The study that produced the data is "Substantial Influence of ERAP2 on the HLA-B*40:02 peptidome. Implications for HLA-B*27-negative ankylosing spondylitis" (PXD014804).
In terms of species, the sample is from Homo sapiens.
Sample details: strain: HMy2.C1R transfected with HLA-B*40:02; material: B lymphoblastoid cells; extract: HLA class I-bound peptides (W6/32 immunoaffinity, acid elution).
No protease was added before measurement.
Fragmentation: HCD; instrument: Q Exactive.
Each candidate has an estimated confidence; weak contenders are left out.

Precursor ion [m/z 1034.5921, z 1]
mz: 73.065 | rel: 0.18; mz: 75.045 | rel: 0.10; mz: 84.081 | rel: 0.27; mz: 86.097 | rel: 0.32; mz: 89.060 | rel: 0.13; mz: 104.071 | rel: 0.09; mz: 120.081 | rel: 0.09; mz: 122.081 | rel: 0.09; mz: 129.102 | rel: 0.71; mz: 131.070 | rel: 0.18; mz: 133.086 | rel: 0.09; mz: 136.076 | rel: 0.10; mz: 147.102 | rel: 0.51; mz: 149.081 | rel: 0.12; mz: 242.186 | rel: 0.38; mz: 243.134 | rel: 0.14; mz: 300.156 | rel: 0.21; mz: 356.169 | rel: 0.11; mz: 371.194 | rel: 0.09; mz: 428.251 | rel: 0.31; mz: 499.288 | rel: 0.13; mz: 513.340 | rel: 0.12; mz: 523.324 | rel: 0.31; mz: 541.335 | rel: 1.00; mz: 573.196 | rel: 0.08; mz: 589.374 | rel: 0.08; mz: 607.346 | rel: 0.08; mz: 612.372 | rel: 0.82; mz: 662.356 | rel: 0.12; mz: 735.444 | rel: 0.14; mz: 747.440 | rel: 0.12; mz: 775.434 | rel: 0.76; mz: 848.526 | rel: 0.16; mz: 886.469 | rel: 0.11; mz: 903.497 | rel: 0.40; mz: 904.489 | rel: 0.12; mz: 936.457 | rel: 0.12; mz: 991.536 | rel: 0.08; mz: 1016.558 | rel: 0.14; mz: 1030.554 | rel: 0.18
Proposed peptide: GELKIAYQL (high)
Mods: none
Elemental formula: C48H79N11O14
Monoisotopic mass: 1033.5808 Da
Mass error: +3.9 ppm
Explained intensity: 62%
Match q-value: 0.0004
Organism: Homo sapiens
Stretches of unproven order: G1-E2
Marked peaks:
84.081 → Imm-K-NH3
86.097 → Imm-L/I
136.076 → Imm-Y
242.186 → internal LK
243.134 → internal EL
300.156 → b3+
428.251 → b4+
513.340 → a5+
523.324 → b5-H2O+
541.335 → b5+
607.346 → y5+
612.372 → b6+
735.444 → y6+
747.440 → a7+
775.434 → b7+
848.526 → y7+
886.469 → b8-NH3+
903.497 → b8+